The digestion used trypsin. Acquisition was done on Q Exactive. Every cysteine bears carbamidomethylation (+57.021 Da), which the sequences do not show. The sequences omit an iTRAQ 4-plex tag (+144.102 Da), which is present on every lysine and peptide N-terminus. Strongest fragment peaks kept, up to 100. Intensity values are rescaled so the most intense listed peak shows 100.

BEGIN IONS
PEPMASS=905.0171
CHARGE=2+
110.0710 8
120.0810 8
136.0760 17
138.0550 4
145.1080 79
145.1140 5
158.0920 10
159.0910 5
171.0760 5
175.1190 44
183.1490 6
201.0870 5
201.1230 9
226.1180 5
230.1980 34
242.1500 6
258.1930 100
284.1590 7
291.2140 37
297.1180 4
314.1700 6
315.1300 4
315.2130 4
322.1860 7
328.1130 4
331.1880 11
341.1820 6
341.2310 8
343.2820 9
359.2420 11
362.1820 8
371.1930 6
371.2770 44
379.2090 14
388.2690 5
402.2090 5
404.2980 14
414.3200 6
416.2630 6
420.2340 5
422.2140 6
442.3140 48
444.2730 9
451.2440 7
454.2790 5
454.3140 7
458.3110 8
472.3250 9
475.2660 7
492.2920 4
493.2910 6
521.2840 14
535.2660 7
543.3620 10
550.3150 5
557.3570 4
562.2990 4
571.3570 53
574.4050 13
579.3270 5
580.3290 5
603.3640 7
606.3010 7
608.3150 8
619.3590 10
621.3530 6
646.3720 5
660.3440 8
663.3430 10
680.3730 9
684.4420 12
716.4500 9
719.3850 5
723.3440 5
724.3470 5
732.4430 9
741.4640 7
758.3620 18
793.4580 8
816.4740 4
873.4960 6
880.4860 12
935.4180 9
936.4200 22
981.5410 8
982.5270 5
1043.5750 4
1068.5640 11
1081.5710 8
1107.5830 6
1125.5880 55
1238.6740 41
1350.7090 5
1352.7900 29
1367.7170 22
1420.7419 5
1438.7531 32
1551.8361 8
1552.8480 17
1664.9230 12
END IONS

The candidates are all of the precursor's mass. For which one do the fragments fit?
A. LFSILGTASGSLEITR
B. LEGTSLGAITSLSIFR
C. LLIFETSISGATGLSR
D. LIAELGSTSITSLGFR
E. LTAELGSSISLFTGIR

Answer D: LIAELGSTSITSLGFR.

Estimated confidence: 99%
Fragment annotation:
  120.0810 Imm-F
  145.1080 cleaved tag
  158.0920 y1-NH3
  175.1190 y1
  201.0870 int. AE
  201.1230 int. SI
  230.1980 a1
  258.1930 b1
  314.1700 int. IAE
  322.1860 y2
  343.2820 a2
  362.1820 y3-NH3
  371.1930 int. AELG
  371.2770 b2
  379.2090 y3
  414.3200 a3
  442.3140 b3
  475.2660 y4-NH3
  492.2920 y4
  543.3620 a4
  562.2990 y5-NH3
  571.3570 b4
  579.3270 y5
  663.3430 y6-NH3
  680.3730 y6
  684.4420 b5
  741.4640 b6
  793.4580 y7
  880.4860 y8
  981.5410 y9
  1068.5640 y10
  1107.5830 y11-H2O
  1125.5880 y11
  1238.6740 y12
  1367.7170 y13
  1420.7419 y14-H2O
  1438.7531 y14
  1551.8361 y15